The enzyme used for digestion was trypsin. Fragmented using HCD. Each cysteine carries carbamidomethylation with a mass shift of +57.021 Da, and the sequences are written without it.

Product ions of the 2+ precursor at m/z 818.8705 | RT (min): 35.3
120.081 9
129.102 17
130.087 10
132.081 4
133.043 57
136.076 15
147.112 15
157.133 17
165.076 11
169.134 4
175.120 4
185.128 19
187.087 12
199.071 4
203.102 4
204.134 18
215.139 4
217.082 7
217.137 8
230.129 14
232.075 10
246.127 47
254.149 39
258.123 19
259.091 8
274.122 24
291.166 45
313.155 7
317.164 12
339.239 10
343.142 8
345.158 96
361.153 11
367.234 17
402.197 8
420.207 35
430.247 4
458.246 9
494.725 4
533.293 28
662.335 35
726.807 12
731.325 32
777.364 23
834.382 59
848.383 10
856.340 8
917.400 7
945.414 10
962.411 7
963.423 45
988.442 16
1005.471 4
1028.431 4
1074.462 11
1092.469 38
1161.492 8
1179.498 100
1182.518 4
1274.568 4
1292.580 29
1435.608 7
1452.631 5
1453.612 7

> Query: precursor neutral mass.
It is 1635.726 Da, since (m/z − 1.00728) × 2 gives that value.

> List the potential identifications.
{"LACLSEEGN[+0.9840]EIESGK": "near certain"}

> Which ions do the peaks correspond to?
129.102 = y1-18 | 130.087 = y1-17 | 133.043 = imm C(cam) | 147.112 = y1 | 157.133 = a2 | 185.128 = b2 | 199.071 = int(SE-18) | 204.134 = y2 | 217.082 = int(SE) | 232.075 = int(AC) | 246.127 = int(CL-28) | 259.091 = int(EE) | 274.122 = int(CL) | 291.166 = y3 | 317.164 = a3 | 343.142 = int(CLS-18) | 345.158 = b3 | 361.153 = int(CLS) | 402.197 = y4-18 | 420.207 = y4 | 430.247 = a4 | 458.246 = b4 | 533.293 = y5 | 662.335 = y6 | 726.807 = y13^2 | 777.364 = y7 | 834.382 = y8 | 945.414 = y9-18 | 963.423 = y9 | 1074.462 = y10-18 | 1092.469 = y10 | 1161.492 = y11-18 | 1179.498 = y11 | 1274.568 = y12-18 | 1292.580 = y12

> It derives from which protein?
Exosome complex exonuclease RRP44 (DIS3, Q9Y2L1), residues 211 to 225.

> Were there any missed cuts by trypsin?
None present.

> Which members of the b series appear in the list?
b2, b3 and b4.